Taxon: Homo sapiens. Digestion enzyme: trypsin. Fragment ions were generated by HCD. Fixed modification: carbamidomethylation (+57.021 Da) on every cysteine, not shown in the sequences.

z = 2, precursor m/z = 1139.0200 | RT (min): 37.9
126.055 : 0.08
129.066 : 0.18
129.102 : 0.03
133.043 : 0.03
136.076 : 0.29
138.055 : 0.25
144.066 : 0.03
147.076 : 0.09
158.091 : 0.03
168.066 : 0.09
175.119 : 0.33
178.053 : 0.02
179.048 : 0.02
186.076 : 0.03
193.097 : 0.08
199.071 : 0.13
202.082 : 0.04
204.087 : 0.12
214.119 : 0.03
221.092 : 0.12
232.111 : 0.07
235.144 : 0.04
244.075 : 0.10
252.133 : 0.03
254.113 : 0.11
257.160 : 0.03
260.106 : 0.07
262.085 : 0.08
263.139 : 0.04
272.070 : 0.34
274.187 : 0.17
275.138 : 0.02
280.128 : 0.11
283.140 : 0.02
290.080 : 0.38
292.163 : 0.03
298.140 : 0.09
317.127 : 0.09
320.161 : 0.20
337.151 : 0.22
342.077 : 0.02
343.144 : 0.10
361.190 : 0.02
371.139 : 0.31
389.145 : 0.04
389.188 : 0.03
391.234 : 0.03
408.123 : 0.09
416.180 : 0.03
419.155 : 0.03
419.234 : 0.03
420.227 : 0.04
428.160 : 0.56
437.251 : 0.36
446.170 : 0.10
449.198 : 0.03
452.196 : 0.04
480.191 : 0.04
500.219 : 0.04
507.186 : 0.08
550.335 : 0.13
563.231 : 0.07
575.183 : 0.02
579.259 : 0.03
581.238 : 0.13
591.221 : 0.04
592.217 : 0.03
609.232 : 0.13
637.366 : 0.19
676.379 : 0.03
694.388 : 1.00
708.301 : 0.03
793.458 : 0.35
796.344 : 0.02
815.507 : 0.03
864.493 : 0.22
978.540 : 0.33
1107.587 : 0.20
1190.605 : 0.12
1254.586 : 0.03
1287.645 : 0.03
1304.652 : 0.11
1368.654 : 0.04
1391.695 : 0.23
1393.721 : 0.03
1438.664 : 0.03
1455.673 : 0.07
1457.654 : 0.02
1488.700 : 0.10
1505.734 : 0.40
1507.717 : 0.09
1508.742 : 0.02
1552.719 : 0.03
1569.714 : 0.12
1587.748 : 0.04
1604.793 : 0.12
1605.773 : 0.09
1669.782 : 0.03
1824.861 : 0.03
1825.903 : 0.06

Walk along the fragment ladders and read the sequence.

The neutral mass is 2276.025 Da for the 2+ precursor at m/z 1139.0200.

y series (read from the C-terminus; start 19.018, water plus a proton):
y1 175.119: +156.101 = R
y2 274.187: +99.068 = V
y3 437.251: +163.064 = Y
y4 550.335: +113.084 = L/I
y5 637.366: +87.031 = S
y6 694.388: +57.022 = G
y7 793.458: +99.070 = V
y8 864.493: +71.035 = A
y9 978.540: +114.047 = N
y10 1107.587: +129.047 = E
y12 1368.654: +261.067 = a gap that may be C(+57.02) + T, or M(+15.99) + N (this step gives no order)
From the last y ion to the whole peptide (MH+): 908.38 = residues left unassigned

b ions read from the N-terminal end; the starting point is a proton (1.007):
b2 290.080: +289.073 = a gap that may be C(+57.02) + E (this step gives no order)
b3 389.145: +99.065 = V
b4 446.170: +57.025 = G
b5 609.232: +163.062 = Y
b6 708.301: +99.069 = V

Between the cleavages of b 708.301 and y 1368.654, by the precursor mass: 201.09 = a gap that may be N + S (this step gives no order)

Sequence with mass gaps: [gap 289.073]VGYV[gap 201.09][gap 261.067]ENAVGSLYVR. Any L could be I.

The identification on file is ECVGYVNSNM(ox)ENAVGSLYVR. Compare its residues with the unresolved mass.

EC(cam) accounts for the 289.073 gap (calc. 289.073).
NS accounts for the 201.09 gap (calc. 201.075).
NM(ox) accounts for the 261.067 gap (calc. 261.078).
Whole peptide: calculated 2276.020 Da, measured 2276.025.

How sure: 0.99
Identified fragments: 175.119 y1 | 274.187 y2 | 437.251 y3 | 550.335 y4 | 637.366 y5 | 694.388 y6 | 793.458 y7 | 864.493 y8 | 978.540 y9 | 1107.587 y10 | 1368.654 y12 | 290.080 b2 | 389.145 b3 | 446.170 b4 | 609.232 b5 | 708.301 b6 | 158.091 y1-NH3 | 257.160 y2-NH3 | 420.227 y3-NH3 | 676.379 y6-H2O | 1304.652 y12-CH4SO | 1391.695 y13-CH4SO | 1438.664 y13-NH3 | 1505.734 y14-CH4SO | 1552.719 y14-NH3 | 1604.793 y15-CH4SO | 272.070 b2-H2O | 371.139 b3-H2O | 428.160 b4-H2O | 591.221 b5-H2O | 262.085 a2 | 581.238 a5 | 193.097 int GY-CO | 202.082 int NS | 214.119 int VN | 221.092 int GY | 232.111 int CV-CO | 235.144 int YV-CO | 260.106 int CV | 263.139 int YV | 317.127 int CVG | 320.161 int VGY | 480.191 int CVGY | 133.043 Imm-C(cam) | 136.076 Imm-Y